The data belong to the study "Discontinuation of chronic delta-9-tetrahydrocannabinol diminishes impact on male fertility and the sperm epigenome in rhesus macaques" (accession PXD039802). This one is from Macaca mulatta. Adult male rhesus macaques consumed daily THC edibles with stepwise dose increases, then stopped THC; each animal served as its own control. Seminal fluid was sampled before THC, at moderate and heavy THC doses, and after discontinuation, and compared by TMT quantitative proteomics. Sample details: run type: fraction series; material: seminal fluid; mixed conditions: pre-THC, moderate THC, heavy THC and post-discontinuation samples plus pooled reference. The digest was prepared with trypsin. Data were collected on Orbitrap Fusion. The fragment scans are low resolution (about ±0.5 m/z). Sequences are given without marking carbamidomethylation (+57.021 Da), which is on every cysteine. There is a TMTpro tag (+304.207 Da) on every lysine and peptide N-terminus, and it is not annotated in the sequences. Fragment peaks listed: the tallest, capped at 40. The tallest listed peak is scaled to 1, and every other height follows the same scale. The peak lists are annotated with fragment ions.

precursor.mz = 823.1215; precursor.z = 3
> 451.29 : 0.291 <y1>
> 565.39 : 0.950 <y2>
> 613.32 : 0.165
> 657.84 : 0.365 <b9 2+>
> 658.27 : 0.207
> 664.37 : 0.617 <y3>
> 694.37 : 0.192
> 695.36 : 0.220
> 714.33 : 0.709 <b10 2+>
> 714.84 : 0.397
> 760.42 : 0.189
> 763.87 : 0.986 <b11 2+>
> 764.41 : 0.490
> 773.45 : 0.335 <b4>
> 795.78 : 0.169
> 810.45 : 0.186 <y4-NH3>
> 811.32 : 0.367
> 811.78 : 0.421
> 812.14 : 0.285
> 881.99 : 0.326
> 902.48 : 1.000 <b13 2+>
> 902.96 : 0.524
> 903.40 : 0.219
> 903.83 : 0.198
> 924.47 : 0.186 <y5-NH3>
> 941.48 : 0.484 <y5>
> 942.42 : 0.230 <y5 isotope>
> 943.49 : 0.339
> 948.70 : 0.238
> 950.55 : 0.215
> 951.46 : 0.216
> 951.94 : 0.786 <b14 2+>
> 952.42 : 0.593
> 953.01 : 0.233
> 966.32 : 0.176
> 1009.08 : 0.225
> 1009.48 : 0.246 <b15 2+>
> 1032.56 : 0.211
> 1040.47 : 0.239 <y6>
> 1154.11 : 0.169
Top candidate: PSFHPLSDELVNYVNK
Conf.: high, 90%
Not ruled out: none
Modified residues: only the fixed ones; Share of listed intensity explained: 52%; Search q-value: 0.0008